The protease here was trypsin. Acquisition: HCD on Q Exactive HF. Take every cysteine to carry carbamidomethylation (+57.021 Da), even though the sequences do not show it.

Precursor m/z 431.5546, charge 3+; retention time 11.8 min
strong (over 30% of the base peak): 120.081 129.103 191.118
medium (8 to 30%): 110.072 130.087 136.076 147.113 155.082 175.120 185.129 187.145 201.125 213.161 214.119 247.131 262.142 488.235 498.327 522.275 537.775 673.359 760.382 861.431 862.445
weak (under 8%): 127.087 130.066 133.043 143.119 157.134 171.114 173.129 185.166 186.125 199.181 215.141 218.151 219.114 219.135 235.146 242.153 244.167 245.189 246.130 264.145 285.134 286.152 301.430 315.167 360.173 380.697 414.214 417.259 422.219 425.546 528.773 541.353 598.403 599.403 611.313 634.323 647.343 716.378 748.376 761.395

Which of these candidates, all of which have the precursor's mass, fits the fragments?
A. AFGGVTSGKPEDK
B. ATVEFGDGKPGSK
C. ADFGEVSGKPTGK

Option A. Counting the matched b and y ions gives 10 for A, 2 for B and 2 for C.

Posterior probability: 99%
Peak labels:
| m/z | ion |
|---|---|
| 147.113 | y1 |
| 262.142 | y2 |
| 488.235 | y4 |
| 673.359 | y6 |
| 760.382 | y7 |
| 380.697 | y7²⁺ |
| 861.431 | y8 |
| 537.775 | y11²⁺ |
| 611.313 | y12²⁺ |
| 219.114 | b2 |
| 129.103 | y1-H2O |
| 130.087 | y1-NH3 |
| 422.219 | y8-H2O²⁺ |
| 528.773 | y11-H2O²⁺ |
| 414.214 | b5-H2O |
| 191.118 | a2 |
| 425.546 | precursor-H2O³⁺ |
| 173.129 | internal VT-CO |
| 186.125 | internal GK |
| 201.125 | internal VT |
| 214.119 | internal GGV |
| 315.167 | internal GGVT |
| 120.081 | imm. F |